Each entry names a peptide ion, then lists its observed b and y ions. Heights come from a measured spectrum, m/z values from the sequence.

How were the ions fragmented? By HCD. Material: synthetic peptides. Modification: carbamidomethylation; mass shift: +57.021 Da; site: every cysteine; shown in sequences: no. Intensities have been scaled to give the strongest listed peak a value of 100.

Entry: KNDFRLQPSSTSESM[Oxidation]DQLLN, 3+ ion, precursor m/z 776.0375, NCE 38
(133.06, 100%) [y1]
(243.15, 3%) [b2]
(246.14, 35%) [y2]
(358.17, 10%) [b3]
(451.75, 6%) [b7++]
(543.79, 9%) [b9++]
(587.30, 9%) [b10++]
(637.83, 11%) [b11++]
(661.34, 10%) [b5]
(681.34, 12%) [b12++]
(745.87, 17%) [b13++]
(789.38, 15%) [b14++]
(902.48, 45%) [b7]
(920.41, 4%) [b16++]
(984.97, 4%) [y17++]

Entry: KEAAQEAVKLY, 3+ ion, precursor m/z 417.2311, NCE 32
(182.08, 57%) [y1]
(200.61, 2%) [b4++]
(258.14, 32%) [b2]
(261.67, 3%) [y4++]
(264.64, 5%) [b5++]
(295.17, 27%) [y2]
(329.18, 68%) [b3]
(400.22, 100%) [b4]
(423.26, 83%) [y3]
(522.33, 37%) [y4]
(528.28, 59%) [b5]
(534.81, 6%) [b10++]
(593.37, 21%) [y5]
(657.32, 29%) [b6]
(722.41, 9%) [y6]
(728.36, 9%) [b7]
(827.43, 7%) [b8]

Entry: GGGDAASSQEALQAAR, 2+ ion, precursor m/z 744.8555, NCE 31
(115.05, 4%) [b2]
(172.07, 9%) [b3]
(175.12, 18%) [y1]
(246.16, 15%) [y2]
(287.10, 37%) [b4]
(317.19, 28%) [y3]
(358.14, 33%) [b5]
(429.17, 22%) [b6]
(445.25, 30%) [y4]
(487.26, 2%) [y9++]
(516.20, 9%) [b7]
(558.34, 20%) [y5]
(603.24, 2%) [b8]
(629.37, 36%) [y6]
(731.30, 2%) [b9]
(758.42, 34%) [y7]
(886.47, 32%) [y8]
(973.51, 53%) [y9]
(1060.54, 100%) [y10]
(1131.58, 45%) [y11]
(1202.61, 9%) [y12]

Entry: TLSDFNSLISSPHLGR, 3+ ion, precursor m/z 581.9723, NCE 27
(175.12, 2%) [y1]
(215.14, 55%) [b2]
(232.14, 11%) [y2]
(241.65, 1%) [y4++]
(290.17, 5%) [y5++]
(302.17, 5%) [b3]
(333.69, 3%) [y6++]
(345.22, 5%) [y3]
(377.20, 6%) [y7++]
(417.20, 4%) [b4]
(433.75, 6%) [y8++]
(482.28, 3%) [y4]
(490.29, 4%) [y9++]
(533.80, 8%) [y10++]
(579.34, 31%) [y5]
(590.83, 14%) [y11++]
(664.36, 14%) [y12++]
(666.37, 19%) [y6]
(721.87, 12%) [y13++]
(753.40, 63%) [y7]
(756.89, 16%) [b14++]
(765.39, 100%) [y14++]
(821.93, 2%) [y15++]
(866.48, 36%) [y8]
(878.43, 1%) [b8]
(979.57, 9%) [y9]
(1066.60, 8%) [y10]
(1180.64, 3%) [y11]

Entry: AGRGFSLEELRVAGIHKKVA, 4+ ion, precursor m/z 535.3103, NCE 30
(129.07, 3%) [b2]
(189.12, 16%) [y2]
(245.13, 3%) [b5++]
(285.17, 6%) [b3]
(288.65, 8%) [b6++]
(291.69, 100%) [y5++]
(317.22, 24%) [y3]
(342.19, 2%) [b4]
(345.19, 5%) [b7++]
(348.23, 6%) [y6++]
(376.74, 6%) [y7++]
(397.93, 69%) [y11+++]
(406.22, 4%) [b11+++]
(409.71, 10%) [b8++]
(440.94, 33%) [y12+++]
(445.31, 55%) [y4]
(461.80, 3%) [y9++]
(474.23, 3%) [b9++]
(483.96, 17%) [y13+++]
(489.26, 11%) [b5]
(521.65, 12%) [y14+++]
(539.85, 5%) [y10++]
(550.66, 11%) [y15+++]
(565.31, 16%) [b16+++]
(576.29, 67%) [b6]
(582.37, 38%) [y5]
(596.39, 16%) [y11++]
(608.01, 56%) [b17+++]
(608.83, 9%) [b11++]
(618.69, 7%) [y17+++]
(650.71, 60%) [b18+++]
(658.36, 10%) [b12++]
(660.91, 37%) [y12++]
(683.73, 68%) [b19+++]
(689.37, 39%) [b7]
(689.73, 53%) [y19+++]
(693.88, 5%) [b13++]
(722.39, 93%) [b14++]
(725.43, 58%) [y13++]
(778.93, 96%) [b15++]
(818.42, 17%) [b8]
(825.49, 4%) [y15++]
(847.46, 11%) [b16++]
(911.51, 8%) [b17++]
(947.46, 20%) [b9]

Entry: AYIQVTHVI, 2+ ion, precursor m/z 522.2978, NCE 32
(132.10, 13%) [y1]
(235.11, 100%) [b2]
(348.19, 11%) [b3]
(368.23, 48%) [y3]
(469.28, 28%) [y4]
(568.35, 35%) [y5]
(696.40, 50%) [y6]
(809.49, 36%) [y7]

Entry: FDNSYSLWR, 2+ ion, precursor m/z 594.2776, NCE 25
(175.12, 20%) [y1]
(263.10, 76%) [b2]
(361.20, 35%) [y2]
(362.69, 1%) [y5++]
(377.15, 22%) [b3]
(406.21, 1%) [y6++]
(463.23, 10%) [y7++]
(464.18, 19%) [b4]
(474.28, 22%) [y3]
(520.74, 1%) [y8++]
(561.31, 100%) [y4]
(627.24, 5%) [b5]
(714.27, 2%) [b6]
(724.38, 82%) [y5]
(811.41, 55%) [y6]
(827.36, 1%) [b7]
(925.45, 95%) [y7]
(1013.44, 1%) [b8]
(1040.48, 41%) [y8]

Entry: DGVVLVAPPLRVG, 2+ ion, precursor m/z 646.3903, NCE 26
(272.12, 21%) [b3]
(319.70, 3%) [y6++]
(331.21, 1%) [y3]
(355.22, 2%) [y7++]
(371.19, 29%) [b4]
(404.76, 1%) [y8++]
(484.28, 37%) [b5]
(510.83, 2%) [y10++]
(541.35, 2%) [y5]
(559.34, 1%) [b11++]
(583.34, 23%) [b6]
(638.40, 100%) [y6]
(654.38, 27%) [b7]
(709.44, 67%) [y7]
(751.43, 1%) [b8]
(808.50, 43%) [y8]
(921.59, 29%) [y9]
(1020.66, 6%) [y10]